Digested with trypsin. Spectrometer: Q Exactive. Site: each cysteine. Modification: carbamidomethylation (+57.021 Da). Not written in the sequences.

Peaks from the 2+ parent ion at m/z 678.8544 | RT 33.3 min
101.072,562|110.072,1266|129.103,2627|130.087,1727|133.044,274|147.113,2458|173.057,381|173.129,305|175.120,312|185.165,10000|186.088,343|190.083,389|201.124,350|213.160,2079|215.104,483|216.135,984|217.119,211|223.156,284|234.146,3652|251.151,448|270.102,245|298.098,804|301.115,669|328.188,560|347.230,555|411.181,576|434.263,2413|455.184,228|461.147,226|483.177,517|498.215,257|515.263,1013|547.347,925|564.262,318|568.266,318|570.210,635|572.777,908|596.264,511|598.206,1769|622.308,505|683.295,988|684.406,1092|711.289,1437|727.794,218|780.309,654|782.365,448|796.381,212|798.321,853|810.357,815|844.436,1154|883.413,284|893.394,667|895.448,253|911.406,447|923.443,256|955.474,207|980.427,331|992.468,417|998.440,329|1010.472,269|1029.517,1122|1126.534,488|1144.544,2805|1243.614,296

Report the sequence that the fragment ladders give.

Precursor (2+) at m/z 678.8544: neutral mass 1355.694 Da.

y ladder as read from the C-terminus, with water plus a proton (19.018) as the base:
y1 147.113: +128.095 = K
y2 234.146: +87.033 = S
y3 347.230: +113.084 = L/I
y4 434.263: +87.033 = S
y5 547.347: +113.084 = L/I
y6 684.406: +137.059 = H
y7 844.436: +160.030 = C(+57.02)
y9 1029.517: +185.081 = tentatively A + N, or G + Q, order unknown
y10 1144.544: +115.027 = D
y11 1243.614: +99.070 = V
Difference between MH+ and the last y ion: 113.09 = L/I

b ions read from the N-terminal end; the starting point is a proton (1.007):
b2 213.160: +212.153 = tentatively L/I + V, order unknown
b3 328.188: +115.028 = D
b? 810.357: +482.169 = a gap that this step does not resolve
b? 923.443: +113.086 = L/I
b? 1010.472: +87.029 = S
Last b ion to MH+ minus water: 328.22 = a gap that this step does not resolve

These singly charged ions give only part of the sequence: LVD[185.081]CHLSLSK. Read L as L or I.

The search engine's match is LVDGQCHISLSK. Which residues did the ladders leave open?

GQ accounts for the 185.081 gap (calc. 185.080).
The peptide's calculated mass is 1355.687 Da.

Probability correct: 99%
Marked peaks:
185.17: a2
234.15: y2
1144.54: y10
129.10: y1-H2O
147.11: y1
434.26: y4
213.16: b2
130.09: y1-NH3
110.07: imm. H
844.44: y7
1029.52: y9
684.41: y6
515.26: y9 2+
216.14: y2-H2O
547.35: y5
572.78: y10 2+
810.36: b7
298.10: int CH
301.12: int DGQ
411.18: int CHI
101.07: imm. Q
328.19: b3
347.23: y3
483.18: int GQCH
622.31: y11 2+
1126.53: y10-H2O
215.10: int VD
251.15: int HI
782.37: a7
992.47: b9-H2O
173.06: int DG
201.12: int IS
186.09: int GQ
564.26: y10-NH3 2+
173.13: int IS-CO
1243.61: y11
223.16: int HI-CO
133.04: imm. C(cam)
1010.47: b9
498.22: int CHIS
923.44: b8
895.45: a8
270.10: int CH-CO
461.15: int DGQC
217.12: y2-NH3
955.47: y8-NH3